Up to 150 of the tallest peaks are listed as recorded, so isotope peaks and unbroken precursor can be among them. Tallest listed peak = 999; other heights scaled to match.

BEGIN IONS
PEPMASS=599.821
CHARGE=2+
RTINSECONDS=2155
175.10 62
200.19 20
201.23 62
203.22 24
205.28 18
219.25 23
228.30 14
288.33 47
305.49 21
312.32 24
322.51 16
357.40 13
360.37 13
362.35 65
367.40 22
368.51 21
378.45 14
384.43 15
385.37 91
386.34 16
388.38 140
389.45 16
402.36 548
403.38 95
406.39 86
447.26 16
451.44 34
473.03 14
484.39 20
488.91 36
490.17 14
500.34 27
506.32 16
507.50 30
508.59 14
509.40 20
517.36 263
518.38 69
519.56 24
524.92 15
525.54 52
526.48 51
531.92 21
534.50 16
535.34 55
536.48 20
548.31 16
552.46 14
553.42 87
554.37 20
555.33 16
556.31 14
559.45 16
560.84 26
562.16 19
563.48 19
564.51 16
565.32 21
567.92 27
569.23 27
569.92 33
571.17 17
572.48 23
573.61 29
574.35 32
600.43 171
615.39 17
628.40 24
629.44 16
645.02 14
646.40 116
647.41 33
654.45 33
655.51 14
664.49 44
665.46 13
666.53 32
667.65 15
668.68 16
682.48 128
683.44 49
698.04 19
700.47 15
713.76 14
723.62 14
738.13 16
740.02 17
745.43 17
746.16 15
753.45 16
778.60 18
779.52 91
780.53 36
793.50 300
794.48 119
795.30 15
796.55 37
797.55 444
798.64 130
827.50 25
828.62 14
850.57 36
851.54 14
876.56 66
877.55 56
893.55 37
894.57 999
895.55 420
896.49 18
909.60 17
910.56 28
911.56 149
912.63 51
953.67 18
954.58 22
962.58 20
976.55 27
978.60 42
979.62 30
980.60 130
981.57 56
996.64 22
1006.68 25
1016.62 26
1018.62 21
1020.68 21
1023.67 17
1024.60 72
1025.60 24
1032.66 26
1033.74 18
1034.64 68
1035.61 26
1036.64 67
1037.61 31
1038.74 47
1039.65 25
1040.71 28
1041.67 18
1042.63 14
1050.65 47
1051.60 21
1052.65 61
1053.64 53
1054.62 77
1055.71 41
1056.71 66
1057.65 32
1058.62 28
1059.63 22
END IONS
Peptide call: (itraq8)-TFEDNIR (near certain, 99%)
Mods: an iTRAQ 8-plex tag on the N-terminus
Molecular formula: C45[13C]7H83N14[15N]O17
Monoisotopic mass: 1197.6297 Da
Explained intensity: 60%
Protein: Crooked neck-like protein 1 (Crnkl1, P63155)
Residues: 69-75
Fragment ions: {"288.33": "y2", "385.37": "y3-17", "386.34": "y3-17 iso1", "388.38": "y6-18(2+)", "402.36": "y3", "403.38": "y3 iso1", "406.39": "b1", "500.34": "y4-17", "517.36": "y4", "518.38": "y4 iso1", "535.34": "b2-18", "536.48": "b2-18 iso1", "553.42": "b2", "554.37": "b2 iso1", "628.40": "y5-18", "646.40": "y5", "647.41": "y5 iso1", "654.45": "a3", "664.49": "b3-18", "665.46": "b3-18 iso1", "682.48": "b3", "683.44": "b3 iso1", "779.52": "b4-18", "780.53": "b4-18 iso1", "793.50": "y6", "794.48": "y6 iso1", "797.55": "b4", "798.64": "b4 iso1", "893.55": "b5-18", "894.57": "b5-17", "895.55": "b5-17 iso1", "911.56": "b5", "912.63": "b5 iso1", "1006.68": "b6-18", "1024.60": "b6", "1025.60": "b6 iso1"}

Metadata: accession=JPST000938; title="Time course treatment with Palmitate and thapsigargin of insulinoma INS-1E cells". Organism of origin: Rattus rattus. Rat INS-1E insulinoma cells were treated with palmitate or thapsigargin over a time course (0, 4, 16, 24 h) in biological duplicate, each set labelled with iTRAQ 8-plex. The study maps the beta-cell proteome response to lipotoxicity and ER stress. Conditions of this sample: material: INS-1E insulinoma cells; strain: INS-1E. Cleaved with trypsin. Instrument used: LTQ Orbitrap Velos. Fragmentation used: CID. Fragment m/z values are accurate only to about 0.5.